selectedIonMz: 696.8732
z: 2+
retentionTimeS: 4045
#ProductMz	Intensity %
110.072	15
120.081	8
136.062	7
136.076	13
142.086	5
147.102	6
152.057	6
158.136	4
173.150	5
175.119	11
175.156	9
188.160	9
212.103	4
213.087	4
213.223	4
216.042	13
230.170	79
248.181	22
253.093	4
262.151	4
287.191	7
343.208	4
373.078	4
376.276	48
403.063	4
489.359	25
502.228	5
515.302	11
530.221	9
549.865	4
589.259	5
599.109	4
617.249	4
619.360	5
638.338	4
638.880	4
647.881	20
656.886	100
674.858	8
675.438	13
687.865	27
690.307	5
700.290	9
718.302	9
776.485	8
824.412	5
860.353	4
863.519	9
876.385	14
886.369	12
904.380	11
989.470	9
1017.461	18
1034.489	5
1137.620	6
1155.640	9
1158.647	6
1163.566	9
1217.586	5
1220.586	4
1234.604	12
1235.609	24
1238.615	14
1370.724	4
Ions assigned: 136.076: imm Y | 216.042: imm Y(ph) | 230.170: intact tag | 287.191: b(1) | 376.276: y(1) | 489.359: y(2) | 502.228: a(2) | 530.221: b(2) | 589.259: a(3) | 617.249: b(3) | 647.881: precursor-H3PO4²⁺ | 675.438: y(3) | 687.865: precursor-H2O²⁺ | 690.307: a(4) | 700.290: b(4)-H2O | 718.302: b(4) | 776.485: y(4) | 863.519: y(5) | 876.385: a(5) | 886.369: b(5)-H2O | 904.380: b(5) | 989.470: a(6) | 1017.461: b(6)
Possible sequences:
1. (+229.16)-GY(+79.97)STWLK(+229.16) [99%]
Theoretical neutral mass: 1391.7256 Da | Source protein: Radixin (RDX, P35241) | Location: 54-60 | Taxon: Homo sapiens | Observed mass: 1391.732 Da | Residues whose order the peaks leave open: none

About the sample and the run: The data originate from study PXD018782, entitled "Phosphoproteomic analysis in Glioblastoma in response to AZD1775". The sample analysed here came from Homo sapiens. Conditions of this sample: strain: patient-derived xenograft line GBM84; material: glioblastoma xenograft tumour tissue; health: glioblastoma; method: TMT6plex labelling. Protease: trypsin. Peptides were fragmented with HCD.